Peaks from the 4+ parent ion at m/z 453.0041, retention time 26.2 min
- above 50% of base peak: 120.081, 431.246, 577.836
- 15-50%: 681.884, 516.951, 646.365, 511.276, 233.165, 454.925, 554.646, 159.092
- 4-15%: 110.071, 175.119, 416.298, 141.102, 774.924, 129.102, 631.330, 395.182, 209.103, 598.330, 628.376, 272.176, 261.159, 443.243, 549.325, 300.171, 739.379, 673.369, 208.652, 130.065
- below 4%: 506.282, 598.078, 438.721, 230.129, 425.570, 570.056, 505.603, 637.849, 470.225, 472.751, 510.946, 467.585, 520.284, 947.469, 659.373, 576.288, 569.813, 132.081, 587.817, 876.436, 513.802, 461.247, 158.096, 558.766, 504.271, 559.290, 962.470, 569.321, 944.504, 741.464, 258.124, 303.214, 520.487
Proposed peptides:
1) FLWAHGAERLPDLKR: confident
Modifications: none; Elemental formula: C84H129N25O20; Precursor mass error: +1.5 ppm; Intensity explained: 80%; Bond coverage: 12 of 14; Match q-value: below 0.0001; Protein match: RNA helicase (Amuc_0808, B2UQA6); Position in protein: 1130-1144; Organism: Akkermansia muciniphila; Measured neutral mass: 1807.987 Da; Order not shown by the fragments: E8-R9, P11-D12
Peak assignments:
120.081: Imm-F
431.246: y11^3
577.836: y10^2
681.884: y12^2
516.951: y13^3
646.365: y11^2
233.165: a2
454.925: y12^3
554.646: y14^3
159.092: Imm-W
110.071: Imm-H
175.119: y1
416.298: y3
774.924: y13^2
631.330: b11-NH3^2
395.182: internal WAH
209.103: internal AH
628.376: y5
272.176: internal LW-CO
261.159: b2
549.325: y9^2
300.171: internal LW
673.369: y12-NH3^2
208.652: y3^2
230.129: internal WA-CO
637.849: y11-NH3^2
513.802: y8^2
569.321: y10-NH3^2
741.464: y6
258.124: internal WA
303.214: y2

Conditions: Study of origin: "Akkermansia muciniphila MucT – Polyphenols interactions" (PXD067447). The biological source of the sample is Akkermansia muciniphila ATCC BAA-835. The sample: strain: MucT (ATCC BAA-835); material: cells; medium: basal medium; treatment: vehicle control; time: 21 h. Proteins were subjected to digestion with trypsin. Mass spectrometer Orbitrap Exploris 480, fragmentation HCD.